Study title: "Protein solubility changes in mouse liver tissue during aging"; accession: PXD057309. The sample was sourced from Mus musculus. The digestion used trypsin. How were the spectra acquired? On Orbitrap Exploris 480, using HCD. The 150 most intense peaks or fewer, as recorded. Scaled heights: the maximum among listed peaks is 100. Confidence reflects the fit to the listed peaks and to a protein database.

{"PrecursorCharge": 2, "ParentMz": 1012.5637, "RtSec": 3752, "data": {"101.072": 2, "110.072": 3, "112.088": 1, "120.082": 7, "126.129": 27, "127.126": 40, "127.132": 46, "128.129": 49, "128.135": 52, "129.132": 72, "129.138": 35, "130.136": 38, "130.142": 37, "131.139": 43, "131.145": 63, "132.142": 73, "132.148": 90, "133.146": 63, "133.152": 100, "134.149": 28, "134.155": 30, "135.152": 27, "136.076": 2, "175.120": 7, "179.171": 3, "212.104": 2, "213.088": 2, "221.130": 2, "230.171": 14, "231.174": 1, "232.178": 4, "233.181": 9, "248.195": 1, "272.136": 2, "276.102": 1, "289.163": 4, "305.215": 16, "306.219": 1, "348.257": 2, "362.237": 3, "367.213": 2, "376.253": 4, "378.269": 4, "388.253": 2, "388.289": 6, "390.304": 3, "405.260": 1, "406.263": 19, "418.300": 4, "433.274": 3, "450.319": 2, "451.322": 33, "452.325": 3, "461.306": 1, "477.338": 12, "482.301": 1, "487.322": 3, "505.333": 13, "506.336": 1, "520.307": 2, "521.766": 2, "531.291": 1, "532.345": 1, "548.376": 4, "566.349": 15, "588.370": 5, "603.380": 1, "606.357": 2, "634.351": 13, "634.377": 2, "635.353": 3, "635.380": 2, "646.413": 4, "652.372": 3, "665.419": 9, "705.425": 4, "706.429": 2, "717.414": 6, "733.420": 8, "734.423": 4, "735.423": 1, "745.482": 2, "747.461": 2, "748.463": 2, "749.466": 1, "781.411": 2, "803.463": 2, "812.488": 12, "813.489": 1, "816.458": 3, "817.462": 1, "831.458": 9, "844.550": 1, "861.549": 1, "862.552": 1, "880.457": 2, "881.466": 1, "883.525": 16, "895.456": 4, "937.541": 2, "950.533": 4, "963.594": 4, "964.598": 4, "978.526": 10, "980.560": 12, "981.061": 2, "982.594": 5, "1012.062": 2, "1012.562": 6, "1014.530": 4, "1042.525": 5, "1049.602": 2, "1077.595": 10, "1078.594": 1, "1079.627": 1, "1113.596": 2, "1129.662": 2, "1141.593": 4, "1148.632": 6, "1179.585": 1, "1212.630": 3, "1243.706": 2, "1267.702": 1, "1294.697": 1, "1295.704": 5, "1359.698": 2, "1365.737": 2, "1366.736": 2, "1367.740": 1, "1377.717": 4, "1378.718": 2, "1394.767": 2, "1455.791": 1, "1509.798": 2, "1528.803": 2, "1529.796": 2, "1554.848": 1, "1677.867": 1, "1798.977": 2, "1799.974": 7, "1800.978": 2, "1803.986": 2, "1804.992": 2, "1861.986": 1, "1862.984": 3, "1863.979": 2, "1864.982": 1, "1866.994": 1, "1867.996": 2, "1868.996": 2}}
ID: (+304.21)-TVM(+15.99)ENFVAFVDK(+304.21)
Confidence in the match: 0.99
PTMs: a TMTpro tag on the N-terminus, oxidation on M3 and a TMTpro tag on K12; Molecular formula: C80[13C]14H148N16[15N]4O26S; Monoisotopic mass: 2023.0945 Da; Intensity explained: 83%; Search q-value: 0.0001; Protein match: Albumin (ALB, P02769); Position in protein: 569-580; Taxon: Bos taurus; Residues the ladder does not order: none
Interpreted peaks: 133.152 -> reporter ion | 132.148 -> reporter ion | 132.142 -> reporter ion | 129.132 -> reporter ion | 131.145 -> reporter ion | 133.146 -> reporter ion | 128.135 -> reporter ion | 128.129 -> reporter ion | 127.132 -> reporter ion | 131.139 -> reporter ion | 127.126 -> reporter ion | 130.136 -> reporter ion | 130.142 -> reporter ion | 129.138 -> reporter ion | 451.322 -> y1 | 134.155 -> reporter ion | 134.149 -> reporter ion | 126.129 -> reporter ion | 135.152 -> reporter ion | 406.263 -> b1 | 305.215 -> intact tag | 883.525 -> y5 | 566.349 -> y2 | 505.333 -> b2 | 980.560 -> precursor-CH4SO²⁺ | 812.488 -> y4 | 477.338 -> a2 | 978.526 -> b6-CH4SO | 1077.595 -> b7-CH4SO | 831.458 -> b5-CH4SO | 665.419 -> y3 | 120.082 -> imm F | 1148.632 -> b8-CH4SO | 717.414 -> b4-CH4SO | 1012.562 -> precursor²⁺ | 982.594 -> y6 | 1295.704 -> b9-CH4SO | 588.370 -> b3-CH4SO | 1042.525 -> b6 | 1141.593 -> b7 | 895.456 -> b5 | 378.269 -> a1 | 1014.530 -> a6 | 652.372 -> b3 | 452.325 -> y1+i | 1212.630 -> b8 | 487.322 -> b2-H2O | 1129.662 -> y7 | 781.411 -> b4 | 1394.767 -> b10-CH4SO | 1243.706 -> y8 | 981.061 -> precursor-CH4SO²⁺+i | 1509.798 -> b11-CH4SO | 1113.596 -> a7 | 1359.698 -> b9 | 1455.791 -> y10-CH4SO | 1078.594 -> b7-CH4SO+i | 813.489 -> y4+i | 306.219 -> intact tag+i | 1554.848 -> y11-CH4SO | 506.336 -> b2+i